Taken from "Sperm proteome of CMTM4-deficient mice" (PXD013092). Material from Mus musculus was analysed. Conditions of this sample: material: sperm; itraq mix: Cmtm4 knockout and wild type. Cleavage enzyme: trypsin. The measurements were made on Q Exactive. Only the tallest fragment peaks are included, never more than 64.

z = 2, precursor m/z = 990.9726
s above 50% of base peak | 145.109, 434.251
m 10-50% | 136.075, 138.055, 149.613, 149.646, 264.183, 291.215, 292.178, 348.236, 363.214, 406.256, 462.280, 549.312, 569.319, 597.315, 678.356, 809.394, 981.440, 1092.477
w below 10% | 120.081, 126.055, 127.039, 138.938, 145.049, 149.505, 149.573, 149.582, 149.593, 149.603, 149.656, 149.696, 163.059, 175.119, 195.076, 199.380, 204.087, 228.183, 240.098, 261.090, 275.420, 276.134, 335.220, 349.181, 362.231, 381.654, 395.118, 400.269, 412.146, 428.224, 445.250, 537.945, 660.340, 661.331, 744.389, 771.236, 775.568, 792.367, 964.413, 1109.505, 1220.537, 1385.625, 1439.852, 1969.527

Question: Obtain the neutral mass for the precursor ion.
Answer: 1979.931 Da, the result of (m/z minus 1.00728) times 2.

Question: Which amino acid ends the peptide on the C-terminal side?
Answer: K, lysine.

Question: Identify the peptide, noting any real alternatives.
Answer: [iTRAQ4plex]-FAAYFQQGDMESNGK[iTRAQ4plex]
Certainty: 99%
Other contenders: none

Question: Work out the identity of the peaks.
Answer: 120.081 is imm. F | 136.075 is imm. Y | 145.109 is cleaved tag | 261.090 is internal ME | 264.183 is a(1)+ | 276.134 is internal FQ | 291.215 is y(1)+ | 292.178 is b(1)+ | 335.220 is a(2)+ | 348.236 is y(2)+ | 363.214 is b(2)+ | 406.256 is a(3)+ | 434.251 is b(3)+ | 445.250 is y(3)-NH3+ | 462.280 is y(3)+ | 549.312 is y(4)+ | 569.319 is a(4)+ | 597.315 is b(4)+ | 660.340 is y(5)-H2O+ | 661.331 is y(5)-NH3+ | 678.356 is y(5)+ | 744.389 is b(5)+ | 792.367 is y(6)-NH3+ | 809.394 is y(6)+ | 964.413 is y(8)-NH3+ | 981.440 is y(8)+ | 1092.477 is y(9)-NH3+ | 1109.505 is y(9)+ | 1220.537 is y(10)-NH3+

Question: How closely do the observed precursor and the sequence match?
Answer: Computed m/z 990.9718, giving +0.8 ppm error.

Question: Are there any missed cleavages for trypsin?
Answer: Missed cleavages: none.

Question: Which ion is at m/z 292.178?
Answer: m/z: 292.178 | Ion: b(1)+ | Description: the first residue (F), charge 1+

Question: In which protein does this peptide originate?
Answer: Glucose-6-phosphate isomerase (Gpi, P06745), residues 348 to 362.